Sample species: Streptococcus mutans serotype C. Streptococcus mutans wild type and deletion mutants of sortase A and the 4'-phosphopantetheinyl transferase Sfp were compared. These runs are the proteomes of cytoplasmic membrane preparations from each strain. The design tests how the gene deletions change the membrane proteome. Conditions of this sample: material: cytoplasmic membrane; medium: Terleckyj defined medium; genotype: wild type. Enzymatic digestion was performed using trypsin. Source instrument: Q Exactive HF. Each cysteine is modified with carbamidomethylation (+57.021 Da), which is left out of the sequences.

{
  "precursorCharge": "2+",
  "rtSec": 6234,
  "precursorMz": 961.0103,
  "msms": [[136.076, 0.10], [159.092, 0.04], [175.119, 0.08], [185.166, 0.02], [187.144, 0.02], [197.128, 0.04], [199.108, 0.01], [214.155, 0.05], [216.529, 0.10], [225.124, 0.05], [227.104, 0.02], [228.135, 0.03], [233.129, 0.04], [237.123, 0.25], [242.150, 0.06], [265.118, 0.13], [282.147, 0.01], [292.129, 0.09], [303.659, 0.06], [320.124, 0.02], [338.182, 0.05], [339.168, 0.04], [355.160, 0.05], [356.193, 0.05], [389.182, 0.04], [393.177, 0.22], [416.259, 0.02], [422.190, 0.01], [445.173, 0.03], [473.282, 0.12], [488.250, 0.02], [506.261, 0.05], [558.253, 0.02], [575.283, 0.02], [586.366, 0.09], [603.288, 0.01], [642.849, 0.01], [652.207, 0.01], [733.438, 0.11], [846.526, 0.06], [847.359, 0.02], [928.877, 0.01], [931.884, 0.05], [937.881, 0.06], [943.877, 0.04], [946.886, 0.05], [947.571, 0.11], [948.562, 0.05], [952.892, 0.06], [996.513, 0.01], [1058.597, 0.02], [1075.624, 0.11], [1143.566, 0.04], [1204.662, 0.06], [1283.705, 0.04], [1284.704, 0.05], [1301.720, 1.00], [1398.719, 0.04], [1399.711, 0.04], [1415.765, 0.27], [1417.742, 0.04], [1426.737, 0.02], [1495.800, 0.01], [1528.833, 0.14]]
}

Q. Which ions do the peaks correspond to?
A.
mz,ion
175.119,y1
416.259,y4
473.282,y5
586.366,y6
733.438,y7
846.526,y8
947.571,y9
1075.624,y10
1204.662,y11
1301.720,y12
1415.765,y13
1528.833,y14
265.118,b2
393.177,b3
506.261,b4
1058.597,y10-NH3
1283.705,y12-H2O
1284.704,y12-NH3
642.849,y12-NH3²⁺
488.250,b4-H2O
237.123,a2
199.108,internal-PE-CO
214.155,internal-QL-CO
227.104,internal-PE
228.135,internal-LN
242.150,internal-QL
292.129,internal-YQ
355.160,internal-PEQ
356.193,internal-QLN
136.076,Y immonium

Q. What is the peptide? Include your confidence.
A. TYQLNPEQTLFLGGLAR
Estimated probability: 99%
Not ruled out: -

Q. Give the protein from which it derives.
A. GTP-binding protein (SMU_1801c, Q8DSI4), residues 251 to 267.

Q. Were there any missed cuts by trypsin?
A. Count: 0.

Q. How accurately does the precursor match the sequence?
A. Calc. m/z 961.0125, error -2.3 ppm.

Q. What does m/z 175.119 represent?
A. The identity of the m/z 175.119 peak is y1: the last residue (R), charge 1+.